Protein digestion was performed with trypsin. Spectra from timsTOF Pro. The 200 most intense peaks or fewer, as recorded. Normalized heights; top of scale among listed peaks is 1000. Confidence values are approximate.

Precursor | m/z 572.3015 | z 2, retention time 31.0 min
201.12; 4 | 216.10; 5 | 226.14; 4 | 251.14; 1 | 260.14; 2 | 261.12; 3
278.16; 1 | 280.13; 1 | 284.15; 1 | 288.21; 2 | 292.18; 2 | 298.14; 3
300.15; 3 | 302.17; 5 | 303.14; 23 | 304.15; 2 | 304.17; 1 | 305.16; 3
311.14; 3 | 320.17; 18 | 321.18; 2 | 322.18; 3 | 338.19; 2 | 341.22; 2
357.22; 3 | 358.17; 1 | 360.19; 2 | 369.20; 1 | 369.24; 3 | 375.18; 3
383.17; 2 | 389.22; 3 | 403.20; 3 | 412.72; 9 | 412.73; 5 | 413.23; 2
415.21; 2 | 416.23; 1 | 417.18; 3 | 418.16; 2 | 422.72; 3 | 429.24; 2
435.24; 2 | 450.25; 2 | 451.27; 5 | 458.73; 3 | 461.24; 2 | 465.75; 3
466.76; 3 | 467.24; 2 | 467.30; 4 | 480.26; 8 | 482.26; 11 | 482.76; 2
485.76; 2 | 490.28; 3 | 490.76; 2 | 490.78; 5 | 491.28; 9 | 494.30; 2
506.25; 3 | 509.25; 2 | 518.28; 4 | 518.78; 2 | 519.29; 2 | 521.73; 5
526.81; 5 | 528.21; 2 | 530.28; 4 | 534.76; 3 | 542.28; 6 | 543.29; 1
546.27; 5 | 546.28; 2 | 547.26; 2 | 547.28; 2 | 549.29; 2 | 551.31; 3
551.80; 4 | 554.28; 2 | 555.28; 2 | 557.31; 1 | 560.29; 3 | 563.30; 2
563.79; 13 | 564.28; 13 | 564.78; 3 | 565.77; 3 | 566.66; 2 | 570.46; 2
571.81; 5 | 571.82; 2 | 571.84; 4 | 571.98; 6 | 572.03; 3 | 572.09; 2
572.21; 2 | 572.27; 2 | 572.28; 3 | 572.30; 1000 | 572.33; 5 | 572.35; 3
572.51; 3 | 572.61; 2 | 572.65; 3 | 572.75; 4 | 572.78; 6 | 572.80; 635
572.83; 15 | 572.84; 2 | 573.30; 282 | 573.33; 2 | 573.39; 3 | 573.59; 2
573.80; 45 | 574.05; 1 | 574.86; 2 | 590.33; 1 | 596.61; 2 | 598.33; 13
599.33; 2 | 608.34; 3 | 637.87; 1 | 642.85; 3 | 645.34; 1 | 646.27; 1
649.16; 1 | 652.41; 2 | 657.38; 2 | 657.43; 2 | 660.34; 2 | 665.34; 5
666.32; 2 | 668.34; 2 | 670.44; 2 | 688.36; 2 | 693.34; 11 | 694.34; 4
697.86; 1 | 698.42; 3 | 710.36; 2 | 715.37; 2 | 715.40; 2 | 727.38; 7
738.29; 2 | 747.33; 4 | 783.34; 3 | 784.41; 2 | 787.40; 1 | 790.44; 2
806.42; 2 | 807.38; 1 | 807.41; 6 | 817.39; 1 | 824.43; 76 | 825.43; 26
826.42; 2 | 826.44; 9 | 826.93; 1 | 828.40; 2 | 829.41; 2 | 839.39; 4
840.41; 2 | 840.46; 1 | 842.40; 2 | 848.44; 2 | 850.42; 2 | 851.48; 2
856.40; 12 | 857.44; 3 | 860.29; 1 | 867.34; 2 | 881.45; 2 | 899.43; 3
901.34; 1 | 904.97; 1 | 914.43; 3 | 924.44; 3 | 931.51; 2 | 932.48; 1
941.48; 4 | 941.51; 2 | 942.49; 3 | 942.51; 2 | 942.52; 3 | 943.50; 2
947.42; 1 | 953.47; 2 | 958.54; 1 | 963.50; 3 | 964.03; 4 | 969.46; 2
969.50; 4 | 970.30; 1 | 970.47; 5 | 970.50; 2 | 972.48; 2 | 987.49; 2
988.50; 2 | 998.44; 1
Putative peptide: YRPQ[Deamidated]FYLR
Confidence in the match: high, 99%
Could also be: none in contention
Modified residues: deamidation on Q4 | Molecular formula: C55H78N14O13 | Mass error: +1.0 ppm | Cleavages seen: 6 of 7 | Precursor neutral mass: 1142.588 Da | Order not fixed by the main ion series: L7-R8
Identified fragments: y2 288.21, a2 292.18, b2-NH3 303.14, internal FY 311.14, b2 320.17, b2 isotope 321.18, y6++ 412.72, y3 451.27, y7-NH3++ 482.26, y7-NH3++ isotope 482.76, y7++ 490.76, a4 518.28, b4 546.27, prec-H2O++ 563.30, prec-NH3++ 563.79, prec++ 572.30, y4 598.33, a5 665.34, b5 693.34, b5 isotope 694.34, y5-NH3 710.36, y5 727.38, y6-NH3 807.41, y6 824.43, y6 isotope 825.43, y6 2nd isotope 826.44, a6 828.40, a6 isotope 829.41, b6 856.40, y7-NH3 963.50